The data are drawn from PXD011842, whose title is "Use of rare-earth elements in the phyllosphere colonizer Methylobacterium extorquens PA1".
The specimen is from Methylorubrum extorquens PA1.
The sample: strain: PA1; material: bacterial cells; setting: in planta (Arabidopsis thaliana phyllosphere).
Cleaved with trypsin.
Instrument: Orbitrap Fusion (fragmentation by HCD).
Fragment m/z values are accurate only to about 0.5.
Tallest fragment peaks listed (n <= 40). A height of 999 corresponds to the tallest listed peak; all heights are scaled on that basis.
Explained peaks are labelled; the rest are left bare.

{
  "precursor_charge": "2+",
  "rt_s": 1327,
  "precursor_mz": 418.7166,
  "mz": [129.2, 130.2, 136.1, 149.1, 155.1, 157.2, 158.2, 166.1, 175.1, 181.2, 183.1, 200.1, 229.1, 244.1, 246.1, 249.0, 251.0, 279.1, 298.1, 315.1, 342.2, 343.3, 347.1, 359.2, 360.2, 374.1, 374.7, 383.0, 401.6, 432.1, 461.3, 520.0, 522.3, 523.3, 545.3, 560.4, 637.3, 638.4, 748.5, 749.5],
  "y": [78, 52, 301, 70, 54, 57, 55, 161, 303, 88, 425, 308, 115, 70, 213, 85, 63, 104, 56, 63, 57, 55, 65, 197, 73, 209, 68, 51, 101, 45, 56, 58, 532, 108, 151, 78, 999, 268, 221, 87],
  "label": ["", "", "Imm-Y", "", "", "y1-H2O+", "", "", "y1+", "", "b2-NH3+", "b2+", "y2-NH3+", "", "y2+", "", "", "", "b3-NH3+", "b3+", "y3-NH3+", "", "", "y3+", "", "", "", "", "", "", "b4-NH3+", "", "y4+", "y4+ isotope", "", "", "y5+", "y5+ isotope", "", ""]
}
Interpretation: AQDYLAR, very high
Monoisotopic mass: 835.4188 Da | Explained intensity: 65% | Protein's organism: Methylorubrum extorquens | Neutral mass: 835.419 Da